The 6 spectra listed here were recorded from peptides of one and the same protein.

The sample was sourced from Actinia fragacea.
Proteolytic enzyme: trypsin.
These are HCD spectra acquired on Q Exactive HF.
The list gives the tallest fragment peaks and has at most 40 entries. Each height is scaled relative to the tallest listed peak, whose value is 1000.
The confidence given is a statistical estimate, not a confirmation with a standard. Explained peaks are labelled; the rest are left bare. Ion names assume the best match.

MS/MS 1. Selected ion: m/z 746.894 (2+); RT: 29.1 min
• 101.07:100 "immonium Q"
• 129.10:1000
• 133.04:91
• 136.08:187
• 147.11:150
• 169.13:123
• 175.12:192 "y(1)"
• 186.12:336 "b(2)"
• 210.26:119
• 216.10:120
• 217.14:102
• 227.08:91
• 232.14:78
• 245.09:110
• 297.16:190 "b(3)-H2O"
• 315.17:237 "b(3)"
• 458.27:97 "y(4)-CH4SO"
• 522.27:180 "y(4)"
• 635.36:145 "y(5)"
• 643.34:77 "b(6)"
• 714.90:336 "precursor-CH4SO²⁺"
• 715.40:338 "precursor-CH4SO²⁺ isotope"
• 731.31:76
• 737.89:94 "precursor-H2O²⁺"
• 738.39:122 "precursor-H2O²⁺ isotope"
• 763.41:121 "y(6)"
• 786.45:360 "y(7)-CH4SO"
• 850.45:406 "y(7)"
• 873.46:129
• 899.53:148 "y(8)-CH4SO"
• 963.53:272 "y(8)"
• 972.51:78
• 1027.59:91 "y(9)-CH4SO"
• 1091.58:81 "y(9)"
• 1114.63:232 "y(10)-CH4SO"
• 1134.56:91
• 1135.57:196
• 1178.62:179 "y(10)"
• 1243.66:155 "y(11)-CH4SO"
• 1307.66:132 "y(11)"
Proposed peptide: GKESQLSQISM(ox)LR (99%)

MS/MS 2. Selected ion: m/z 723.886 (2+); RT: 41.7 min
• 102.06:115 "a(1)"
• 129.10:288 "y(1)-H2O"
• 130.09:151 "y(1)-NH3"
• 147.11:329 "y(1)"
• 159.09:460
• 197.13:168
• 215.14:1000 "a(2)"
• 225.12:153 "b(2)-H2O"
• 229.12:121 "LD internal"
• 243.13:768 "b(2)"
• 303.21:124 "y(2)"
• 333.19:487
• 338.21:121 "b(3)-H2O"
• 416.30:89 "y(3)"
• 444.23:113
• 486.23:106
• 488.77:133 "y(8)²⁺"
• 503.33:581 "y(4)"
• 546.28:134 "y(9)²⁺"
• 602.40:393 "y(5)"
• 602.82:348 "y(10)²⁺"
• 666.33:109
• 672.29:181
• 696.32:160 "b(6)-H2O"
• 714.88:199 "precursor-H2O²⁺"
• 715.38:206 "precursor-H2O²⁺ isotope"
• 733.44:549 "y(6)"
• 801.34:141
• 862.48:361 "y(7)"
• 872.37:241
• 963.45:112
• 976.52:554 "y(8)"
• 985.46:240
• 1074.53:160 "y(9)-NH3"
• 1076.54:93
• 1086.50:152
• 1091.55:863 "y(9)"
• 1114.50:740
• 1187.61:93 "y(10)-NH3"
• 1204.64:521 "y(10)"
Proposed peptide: ELLDNEMVSLRK (99%)
Another precursor seems to contribute: DRVDADEALEWK [z=2] - y(2) = 333.19; b(4) = 486.23; b(6) = 672.29; b(7) = 801.34; b(8) = 872.37; b(9) = 985.46; b(10) = 1114.50

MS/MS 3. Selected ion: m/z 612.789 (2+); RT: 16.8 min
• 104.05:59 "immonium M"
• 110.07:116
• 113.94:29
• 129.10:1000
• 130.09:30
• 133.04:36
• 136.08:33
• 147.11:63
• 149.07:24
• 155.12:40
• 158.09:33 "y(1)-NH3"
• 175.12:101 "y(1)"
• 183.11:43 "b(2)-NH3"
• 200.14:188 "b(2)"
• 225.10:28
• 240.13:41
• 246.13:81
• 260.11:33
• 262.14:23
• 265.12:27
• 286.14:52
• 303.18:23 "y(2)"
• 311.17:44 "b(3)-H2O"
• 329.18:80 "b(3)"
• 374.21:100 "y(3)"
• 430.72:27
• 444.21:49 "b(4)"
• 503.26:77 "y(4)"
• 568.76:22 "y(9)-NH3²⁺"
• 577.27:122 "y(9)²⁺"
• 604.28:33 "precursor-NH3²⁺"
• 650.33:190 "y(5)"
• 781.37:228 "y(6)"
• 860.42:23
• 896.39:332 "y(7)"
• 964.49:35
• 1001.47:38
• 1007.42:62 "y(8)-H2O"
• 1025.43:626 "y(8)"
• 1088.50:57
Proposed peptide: AKEDMFEAQR (99%)

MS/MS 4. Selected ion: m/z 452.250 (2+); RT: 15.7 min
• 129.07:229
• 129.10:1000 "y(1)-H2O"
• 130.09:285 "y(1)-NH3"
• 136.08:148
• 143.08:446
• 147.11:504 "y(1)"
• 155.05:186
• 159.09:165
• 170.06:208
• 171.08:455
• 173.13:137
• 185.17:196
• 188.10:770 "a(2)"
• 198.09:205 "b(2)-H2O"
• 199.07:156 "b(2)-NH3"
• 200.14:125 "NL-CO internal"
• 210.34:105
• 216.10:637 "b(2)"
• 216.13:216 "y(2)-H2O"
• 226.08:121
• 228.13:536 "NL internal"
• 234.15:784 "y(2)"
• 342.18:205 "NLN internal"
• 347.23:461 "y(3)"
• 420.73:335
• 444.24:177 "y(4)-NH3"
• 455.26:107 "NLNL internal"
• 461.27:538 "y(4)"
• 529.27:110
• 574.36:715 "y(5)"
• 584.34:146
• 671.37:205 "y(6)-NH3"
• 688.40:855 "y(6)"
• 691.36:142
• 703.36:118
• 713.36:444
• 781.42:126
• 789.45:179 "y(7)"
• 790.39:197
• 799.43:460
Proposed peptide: NTNLNLSK (99%)

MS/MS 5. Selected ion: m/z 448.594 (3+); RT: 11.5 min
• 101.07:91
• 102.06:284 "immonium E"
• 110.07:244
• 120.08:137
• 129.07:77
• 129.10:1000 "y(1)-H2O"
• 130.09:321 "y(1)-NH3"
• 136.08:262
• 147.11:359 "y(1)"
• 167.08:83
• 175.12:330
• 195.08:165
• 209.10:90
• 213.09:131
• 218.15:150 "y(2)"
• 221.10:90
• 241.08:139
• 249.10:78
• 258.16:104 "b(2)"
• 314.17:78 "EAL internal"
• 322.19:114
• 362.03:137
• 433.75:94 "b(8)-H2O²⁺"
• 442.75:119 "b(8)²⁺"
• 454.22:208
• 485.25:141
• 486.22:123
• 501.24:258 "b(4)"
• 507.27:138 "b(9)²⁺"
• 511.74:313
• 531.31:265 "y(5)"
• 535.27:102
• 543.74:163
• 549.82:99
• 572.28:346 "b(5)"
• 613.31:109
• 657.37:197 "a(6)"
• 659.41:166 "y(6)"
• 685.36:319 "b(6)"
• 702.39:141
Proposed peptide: TRNEALKAEIAK (99%)

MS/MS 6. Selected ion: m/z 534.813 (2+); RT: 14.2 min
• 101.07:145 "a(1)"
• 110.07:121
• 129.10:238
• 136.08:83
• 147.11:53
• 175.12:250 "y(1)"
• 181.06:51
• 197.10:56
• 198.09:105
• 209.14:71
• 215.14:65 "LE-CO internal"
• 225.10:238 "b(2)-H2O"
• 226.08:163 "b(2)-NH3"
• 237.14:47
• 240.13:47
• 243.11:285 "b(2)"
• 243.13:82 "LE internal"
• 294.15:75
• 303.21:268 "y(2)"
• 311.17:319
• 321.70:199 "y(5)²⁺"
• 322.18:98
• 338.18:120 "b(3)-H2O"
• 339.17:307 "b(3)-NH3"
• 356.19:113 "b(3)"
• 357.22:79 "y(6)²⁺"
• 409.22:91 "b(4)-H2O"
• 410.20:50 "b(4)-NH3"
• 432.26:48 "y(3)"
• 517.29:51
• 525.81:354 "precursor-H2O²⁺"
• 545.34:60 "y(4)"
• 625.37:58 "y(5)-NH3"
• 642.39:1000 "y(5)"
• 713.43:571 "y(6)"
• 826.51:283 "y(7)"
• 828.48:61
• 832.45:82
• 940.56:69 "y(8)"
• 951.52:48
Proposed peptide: QNIAPLEKR (99%)

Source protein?
Major antigen-like (LOC116302485, A0A6P8ILG1, Actinia tenebrosa).